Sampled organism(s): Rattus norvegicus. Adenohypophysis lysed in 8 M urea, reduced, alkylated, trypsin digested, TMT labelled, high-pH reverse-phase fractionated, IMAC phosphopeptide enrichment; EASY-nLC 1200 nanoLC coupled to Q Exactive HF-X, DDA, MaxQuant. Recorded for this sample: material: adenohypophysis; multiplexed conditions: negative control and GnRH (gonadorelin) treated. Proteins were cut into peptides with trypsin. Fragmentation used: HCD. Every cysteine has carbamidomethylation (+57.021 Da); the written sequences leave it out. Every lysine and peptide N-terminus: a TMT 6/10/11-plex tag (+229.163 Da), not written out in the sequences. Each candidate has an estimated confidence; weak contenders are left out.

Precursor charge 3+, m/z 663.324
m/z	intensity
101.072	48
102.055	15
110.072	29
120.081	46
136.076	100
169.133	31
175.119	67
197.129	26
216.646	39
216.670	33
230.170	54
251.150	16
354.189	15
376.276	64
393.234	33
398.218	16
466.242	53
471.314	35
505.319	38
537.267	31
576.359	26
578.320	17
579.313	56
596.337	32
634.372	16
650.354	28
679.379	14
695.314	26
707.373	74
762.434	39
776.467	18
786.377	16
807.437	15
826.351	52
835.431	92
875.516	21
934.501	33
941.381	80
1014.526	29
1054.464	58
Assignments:
- 101.072: imm(Q)
- 136.076: imm(Y)
- 175.119: y1
- 230.170: whole tag
- 393.234: b1
- 466.242: y3
- 579.313: b2
- 679.379: a3
- 695.314: y5
- 707.373: b3
- 807.437: a4
- 826.351: y6
- 835.431: b4
- 934.501: b5
- 941.381: y7
- 1054.464: y8
What it could be:
  YWQQVIDMNDYQR [very high]
PTMs: only the fixed ones
Intensity explained: 56%
Bonds covered: 10 of 12
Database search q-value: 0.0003
Protein match: UDP-glucose 6-dehydrogenase (Ugdh, O70199)
Residues: 299-311
Species: Rattus norvegicus
Stretches of unproven order: N9-D10, Y11-Q12